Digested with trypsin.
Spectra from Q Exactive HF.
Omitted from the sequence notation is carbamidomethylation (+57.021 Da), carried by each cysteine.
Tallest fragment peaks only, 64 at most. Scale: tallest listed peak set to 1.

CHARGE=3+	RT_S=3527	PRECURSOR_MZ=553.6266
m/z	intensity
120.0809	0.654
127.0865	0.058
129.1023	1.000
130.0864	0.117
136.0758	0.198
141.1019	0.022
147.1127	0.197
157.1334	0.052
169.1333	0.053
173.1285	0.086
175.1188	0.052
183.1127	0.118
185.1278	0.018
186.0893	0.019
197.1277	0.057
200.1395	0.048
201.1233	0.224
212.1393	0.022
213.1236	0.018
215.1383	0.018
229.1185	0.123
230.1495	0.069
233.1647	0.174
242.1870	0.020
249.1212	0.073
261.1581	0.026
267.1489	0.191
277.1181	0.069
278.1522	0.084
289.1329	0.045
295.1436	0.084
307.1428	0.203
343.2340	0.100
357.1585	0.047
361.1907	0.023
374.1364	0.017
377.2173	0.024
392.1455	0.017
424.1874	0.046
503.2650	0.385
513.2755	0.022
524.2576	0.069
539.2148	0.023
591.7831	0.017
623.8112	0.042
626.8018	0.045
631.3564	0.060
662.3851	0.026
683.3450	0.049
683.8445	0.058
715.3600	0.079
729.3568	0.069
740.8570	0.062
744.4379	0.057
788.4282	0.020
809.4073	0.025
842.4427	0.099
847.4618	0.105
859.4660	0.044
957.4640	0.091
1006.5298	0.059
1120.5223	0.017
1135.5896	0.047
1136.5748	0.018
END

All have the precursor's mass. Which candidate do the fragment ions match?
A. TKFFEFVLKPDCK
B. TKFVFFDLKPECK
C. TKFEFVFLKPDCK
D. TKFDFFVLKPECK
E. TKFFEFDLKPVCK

Candidate E.

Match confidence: 99%
Peak identities: 129.1023 y1-H2O | 120.0809 imm F | 503.2650 y4 | 307.1428 y2 | 147.1127 y1 | 130.0864 y1-NH3 | 842.4427 y7-NH3 | 715.3600 y11²⁺ | 230.1495 b2 | 631.3564 y5 | 1006.5298 y8 | 744.4379 y6 | 357.1585 PVC internal | 1135.5896 y9 | 424.1874 FFE internal | 289.1329 y2-H2O | 859.4660 y7 | 377.2173 b3 | 539.2148 FEFD internal | 212.1393 b2-H2O | 213.1236 b2-NH3 | 374.1364 EFD-H2O internal | 392.1455 EFD internal